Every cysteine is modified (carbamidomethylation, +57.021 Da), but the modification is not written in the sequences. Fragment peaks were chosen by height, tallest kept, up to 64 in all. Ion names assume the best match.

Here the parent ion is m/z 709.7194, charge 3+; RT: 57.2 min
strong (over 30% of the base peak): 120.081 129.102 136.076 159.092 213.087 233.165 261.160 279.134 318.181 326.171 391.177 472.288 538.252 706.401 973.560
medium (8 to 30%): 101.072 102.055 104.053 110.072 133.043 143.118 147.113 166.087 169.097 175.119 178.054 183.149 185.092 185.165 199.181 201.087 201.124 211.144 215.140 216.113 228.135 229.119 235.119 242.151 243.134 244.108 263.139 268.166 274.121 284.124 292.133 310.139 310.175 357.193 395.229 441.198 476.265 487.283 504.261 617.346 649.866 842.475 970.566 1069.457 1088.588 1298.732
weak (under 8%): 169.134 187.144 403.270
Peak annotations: 973.560 is y9; 706.401 is y6; 326.171 is int(LPD); 120.081 is F immonium; 159.092 is W immonium; 318.181 is b3; 391.177 is int(FGW); 233.165 is a2; 213.087 is int(PD); 538.252 is int(PDPID); 261.160 is b2; 472.288 is y4; 244.108 is int(GW); 476.265 is a4; 183.149 is int(LP-CO); 175.119 is y1; 504.261 is b4; 110.072 is H immonium; 1088.588 is y10; 169.097 is int(PA); 211.144 is int(LP); 201.124 is int(TV); 441.198 is int(DPID); 185.092 is int(PD-CO); 310.139 is int(PDP); 229.119 is int(ID); 216.113 is int(GW-CO); 649.866 is y12²⁺; 284.124 is int(DPA); 357.193 is int(GWL); 487.283 is y9²⁺; 268.166 is int(PAV); 1298.732 is y12; 617.346 is b5; 235.119 is int(PH); 228.135 is y4-NH3²⁺
Best candidate: IFGWLPDPIDPAVPHPTVR, 99%
Modified residues: none | Chemical formula: C102H151N25O25 | Calculated mass: 2126.1313 Da | Explained intensity: 71% | Bonds covered: 10 of 18 | Neutral mass: 2126.136 Da | Order not fixed by the main ion series: I1-F2, P6-D7, P8-I9, P11-V13, P14-H15, P16-V18

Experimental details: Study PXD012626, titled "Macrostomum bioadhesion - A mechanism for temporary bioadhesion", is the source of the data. The sample was taken from Macrostomum lignano. Recorded for this sample: strain: DV1; material: tail tissue; extract: deglycosylated. Proteolysis: trypsin. Precursors were fragmented using HCD; instrument: Q Exactive.